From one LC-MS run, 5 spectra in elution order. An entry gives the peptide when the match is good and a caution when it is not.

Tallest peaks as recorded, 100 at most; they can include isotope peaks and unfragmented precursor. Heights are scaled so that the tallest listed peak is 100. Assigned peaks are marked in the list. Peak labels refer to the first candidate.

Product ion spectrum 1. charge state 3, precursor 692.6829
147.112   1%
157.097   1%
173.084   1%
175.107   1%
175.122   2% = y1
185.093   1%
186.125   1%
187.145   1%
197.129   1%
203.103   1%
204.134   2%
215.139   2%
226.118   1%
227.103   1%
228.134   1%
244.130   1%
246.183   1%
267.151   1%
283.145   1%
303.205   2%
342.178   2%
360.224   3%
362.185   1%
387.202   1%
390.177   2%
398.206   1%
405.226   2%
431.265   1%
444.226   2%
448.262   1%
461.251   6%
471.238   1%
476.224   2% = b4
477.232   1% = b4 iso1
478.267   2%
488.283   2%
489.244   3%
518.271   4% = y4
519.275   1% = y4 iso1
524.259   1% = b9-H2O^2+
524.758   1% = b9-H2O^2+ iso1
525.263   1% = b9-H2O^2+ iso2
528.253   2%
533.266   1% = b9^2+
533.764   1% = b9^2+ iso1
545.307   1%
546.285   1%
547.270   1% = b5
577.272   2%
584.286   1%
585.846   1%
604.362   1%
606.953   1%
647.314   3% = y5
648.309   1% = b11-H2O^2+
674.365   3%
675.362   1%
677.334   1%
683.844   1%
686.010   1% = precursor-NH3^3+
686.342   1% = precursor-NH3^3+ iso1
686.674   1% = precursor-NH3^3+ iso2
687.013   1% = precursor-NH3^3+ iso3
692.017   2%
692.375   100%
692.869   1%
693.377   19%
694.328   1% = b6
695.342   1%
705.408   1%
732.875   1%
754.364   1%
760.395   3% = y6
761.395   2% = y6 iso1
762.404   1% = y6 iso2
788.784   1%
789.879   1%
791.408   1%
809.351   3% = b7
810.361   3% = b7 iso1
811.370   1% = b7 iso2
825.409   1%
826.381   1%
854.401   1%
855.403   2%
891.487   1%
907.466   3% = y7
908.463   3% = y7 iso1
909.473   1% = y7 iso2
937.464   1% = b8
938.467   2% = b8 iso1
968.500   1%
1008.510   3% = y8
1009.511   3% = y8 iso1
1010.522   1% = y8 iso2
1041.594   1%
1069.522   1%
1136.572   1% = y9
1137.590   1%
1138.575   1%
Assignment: RFGDAFDKQTFLETNQR as its M+3 isotope - 99%
Modified residues: none; Theoretical neutral mass: 2072.0076 Da; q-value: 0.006; Measured neutral mass: 2075.027 Da (M+3 peak); Stretches of unproven order: R1-D4, T14-Q16

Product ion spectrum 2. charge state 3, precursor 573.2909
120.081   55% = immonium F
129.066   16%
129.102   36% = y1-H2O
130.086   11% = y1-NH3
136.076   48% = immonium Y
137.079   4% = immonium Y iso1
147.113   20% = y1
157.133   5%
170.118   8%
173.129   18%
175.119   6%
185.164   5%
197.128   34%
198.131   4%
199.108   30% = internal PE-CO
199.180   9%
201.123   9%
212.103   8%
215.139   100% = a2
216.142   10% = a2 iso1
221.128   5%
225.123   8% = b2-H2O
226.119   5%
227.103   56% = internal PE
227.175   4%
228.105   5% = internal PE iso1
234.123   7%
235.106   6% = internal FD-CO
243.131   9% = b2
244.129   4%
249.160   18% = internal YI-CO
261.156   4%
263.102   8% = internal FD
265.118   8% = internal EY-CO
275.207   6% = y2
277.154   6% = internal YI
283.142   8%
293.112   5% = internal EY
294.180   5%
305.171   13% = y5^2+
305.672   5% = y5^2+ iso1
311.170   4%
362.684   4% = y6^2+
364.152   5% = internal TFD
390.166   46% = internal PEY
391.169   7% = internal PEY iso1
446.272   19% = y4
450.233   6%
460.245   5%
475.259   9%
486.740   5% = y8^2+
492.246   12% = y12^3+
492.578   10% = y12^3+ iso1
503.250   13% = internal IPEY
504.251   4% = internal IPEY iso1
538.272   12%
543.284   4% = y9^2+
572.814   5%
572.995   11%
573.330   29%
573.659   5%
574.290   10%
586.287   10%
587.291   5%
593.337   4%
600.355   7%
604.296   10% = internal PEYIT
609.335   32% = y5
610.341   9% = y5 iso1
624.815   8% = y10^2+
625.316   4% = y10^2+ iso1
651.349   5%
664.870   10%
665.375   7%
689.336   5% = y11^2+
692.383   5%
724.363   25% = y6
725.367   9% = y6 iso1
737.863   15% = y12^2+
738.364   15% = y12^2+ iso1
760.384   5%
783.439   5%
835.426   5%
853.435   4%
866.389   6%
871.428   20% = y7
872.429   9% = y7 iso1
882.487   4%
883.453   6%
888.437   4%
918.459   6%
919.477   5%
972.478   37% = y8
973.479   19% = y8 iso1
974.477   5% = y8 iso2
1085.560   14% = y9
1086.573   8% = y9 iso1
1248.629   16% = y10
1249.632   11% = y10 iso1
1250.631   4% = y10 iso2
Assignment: EIPEYITFDYGNKK as its M+1 isotope - 99%
Modified residues: none; Theoretical neutral mass: 1715.8407 Da; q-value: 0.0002; Measured neutral mass: 1716.851 Da (M+1 peak); Stretches of unproven order: E1-I2, G11-N12

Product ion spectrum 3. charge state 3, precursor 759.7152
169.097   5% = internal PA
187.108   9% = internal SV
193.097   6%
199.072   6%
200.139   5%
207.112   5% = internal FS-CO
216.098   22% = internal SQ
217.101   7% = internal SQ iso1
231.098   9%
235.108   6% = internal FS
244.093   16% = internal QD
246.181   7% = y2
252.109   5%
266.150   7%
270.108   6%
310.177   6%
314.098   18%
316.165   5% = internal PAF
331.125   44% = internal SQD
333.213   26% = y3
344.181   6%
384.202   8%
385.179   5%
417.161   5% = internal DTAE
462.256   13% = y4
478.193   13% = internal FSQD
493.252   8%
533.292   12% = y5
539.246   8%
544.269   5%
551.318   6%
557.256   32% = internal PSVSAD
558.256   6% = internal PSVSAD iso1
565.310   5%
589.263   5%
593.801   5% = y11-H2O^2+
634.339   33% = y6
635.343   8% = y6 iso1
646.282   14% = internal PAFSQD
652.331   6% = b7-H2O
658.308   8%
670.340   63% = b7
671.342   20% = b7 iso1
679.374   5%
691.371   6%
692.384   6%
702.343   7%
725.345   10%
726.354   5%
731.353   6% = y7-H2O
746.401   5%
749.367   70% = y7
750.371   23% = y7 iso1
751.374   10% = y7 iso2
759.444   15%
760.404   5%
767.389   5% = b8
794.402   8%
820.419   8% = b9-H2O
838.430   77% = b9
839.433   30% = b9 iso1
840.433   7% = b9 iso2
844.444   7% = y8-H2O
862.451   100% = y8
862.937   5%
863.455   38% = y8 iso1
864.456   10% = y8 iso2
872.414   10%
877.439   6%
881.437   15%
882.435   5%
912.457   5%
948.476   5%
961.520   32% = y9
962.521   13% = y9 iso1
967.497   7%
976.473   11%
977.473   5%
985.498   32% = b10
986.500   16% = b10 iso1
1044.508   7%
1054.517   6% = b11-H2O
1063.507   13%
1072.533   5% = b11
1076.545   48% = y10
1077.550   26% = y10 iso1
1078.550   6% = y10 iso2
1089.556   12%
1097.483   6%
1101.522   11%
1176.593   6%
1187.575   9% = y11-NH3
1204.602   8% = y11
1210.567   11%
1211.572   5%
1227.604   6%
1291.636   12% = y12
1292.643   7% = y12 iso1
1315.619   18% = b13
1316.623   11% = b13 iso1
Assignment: IPSVSADPAFSQDVIDTAESVK as its M+1 isotope - 95%
Modified residues: none; Theoretical neutral mass: 2275.1220 Da; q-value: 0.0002; Measured neutral mass: 2276.124 Da (M+1 peak); Stretches of unproven order: I1-D7, V21-K22

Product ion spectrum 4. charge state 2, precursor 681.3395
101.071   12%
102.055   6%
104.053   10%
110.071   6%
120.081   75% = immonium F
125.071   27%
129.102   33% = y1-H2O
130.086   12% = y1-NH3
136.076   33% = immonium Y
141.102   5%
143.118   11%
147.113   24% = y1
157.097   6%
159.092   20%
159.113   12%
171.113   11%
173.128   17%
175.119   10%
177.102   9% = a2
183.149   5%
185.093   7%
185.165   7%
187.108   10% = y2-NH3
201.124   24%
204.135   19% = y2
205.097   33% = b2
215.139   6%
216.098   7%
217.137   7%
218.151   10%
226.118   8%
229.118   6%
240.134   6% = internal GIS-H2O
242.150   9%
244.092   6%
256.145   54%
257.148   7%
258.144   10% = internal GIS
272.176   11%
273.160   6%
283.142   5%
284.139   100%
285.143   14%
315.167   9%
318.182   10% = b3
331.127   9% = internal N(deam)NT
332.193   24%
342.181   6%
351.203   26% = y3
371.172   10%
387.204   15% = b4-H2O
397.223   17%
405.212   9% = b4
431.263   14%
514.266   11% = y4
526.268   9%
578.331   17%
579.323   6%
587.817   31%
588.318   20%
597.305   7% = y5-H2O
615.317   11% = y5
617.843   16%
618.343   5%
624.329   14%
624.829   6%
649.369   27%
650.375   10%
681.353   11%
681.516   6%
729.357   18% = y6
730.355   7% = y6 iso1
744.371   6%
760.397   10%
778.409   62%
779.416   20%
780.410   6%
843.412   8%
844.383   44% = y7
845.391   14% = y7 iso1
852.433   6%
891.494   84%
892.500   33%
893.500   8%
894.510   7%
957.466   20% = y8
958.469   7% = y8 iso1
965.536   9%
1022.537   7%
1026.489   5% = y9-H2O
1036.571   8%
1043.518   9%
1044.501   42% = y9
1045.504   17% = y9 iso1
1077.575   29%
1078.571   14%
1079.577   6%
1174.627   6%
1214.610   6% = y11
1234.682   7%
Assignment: FGISLN(deam)NTYFGK - 95%
Modified residues: deamidation on N6; Theoretical neutral mass: 1360.6663 Da; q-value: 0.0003; Measured neutral mass: 1360.664 Da; Stretches of unproven order: none

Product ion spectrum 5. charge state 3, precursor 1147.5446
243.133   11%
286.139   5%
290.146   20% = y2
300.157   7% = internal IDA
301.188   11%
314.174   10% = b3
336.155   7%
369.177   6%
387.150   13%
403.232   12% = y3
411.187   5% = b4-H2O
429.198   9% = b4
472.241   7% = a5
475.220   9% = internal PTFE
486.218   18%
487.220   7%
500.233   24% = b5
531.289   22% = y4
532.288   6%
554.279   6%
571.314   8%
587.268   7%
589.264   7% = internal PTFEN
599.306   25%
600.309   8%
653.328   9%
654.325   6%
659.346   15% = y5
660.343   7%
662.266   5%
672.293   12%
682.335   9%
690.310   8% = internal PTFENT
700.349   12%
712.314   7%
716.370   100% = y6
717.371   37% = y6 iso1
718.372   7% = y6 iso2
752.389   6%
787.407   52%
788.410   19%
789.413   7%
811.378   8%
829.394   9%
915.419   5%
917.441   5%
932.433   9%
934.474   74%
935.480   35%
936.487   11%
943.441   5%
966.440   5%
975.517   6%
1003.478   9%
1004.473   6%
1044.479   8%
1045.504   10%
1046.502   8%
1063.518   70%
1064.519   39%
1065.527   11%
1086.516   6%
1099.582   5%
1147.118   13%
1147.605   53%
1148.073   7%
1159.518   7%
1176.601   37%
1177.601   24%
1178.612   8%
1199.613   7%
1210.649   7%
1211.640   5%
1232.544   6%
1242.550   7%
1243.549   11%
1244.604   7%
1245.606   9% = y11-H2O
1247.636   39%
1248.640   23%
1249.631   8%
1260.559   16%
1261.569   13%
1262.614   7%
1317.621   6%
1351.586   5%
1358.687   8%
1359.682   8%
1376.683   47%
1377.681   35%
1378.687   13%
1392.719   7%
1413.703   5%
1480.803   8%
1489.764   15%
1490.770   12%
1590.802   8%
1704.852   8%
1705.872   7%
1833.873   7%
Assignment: AEIDAITENTDAPTFENTIEALEFSGQQLDR as its M+2 isotope - 65%; alternatively AEIDAITENTDAPTFEN(deam)TIEALEFSGQQLDR as its M+1 isotope - 15%; alternatively AEIDAITEN(deam)TDAPTFENTIEALEFSGQQLDR as its M+1 isotope - 5%
Measured neutral mass: 3439.612 Da (M+2 peak)

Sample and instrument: Species of origin: Maribacter sp. MAR_2009_72. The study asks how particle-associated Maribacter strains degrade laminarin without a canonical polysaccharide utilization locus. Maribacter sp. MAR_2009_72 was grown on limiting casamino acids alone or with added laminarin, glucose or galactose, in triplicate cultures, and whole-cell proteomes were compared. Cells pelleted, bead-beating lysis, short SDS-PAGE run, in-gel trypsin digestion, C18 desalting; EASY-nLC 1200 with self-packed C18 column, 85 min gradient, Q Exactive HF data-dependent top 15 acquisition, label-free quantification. The sample: strain: MAR_2009_72 (DSM 29384); material: cells; medium: HaHa_100V with 0.3 g/L casamino acids; treatment: galactose; dose: 2 g/L; time: harvest at OD600 0.25. The protease used was trypsin. These are HCD spectra acquired on Q Exactive HF.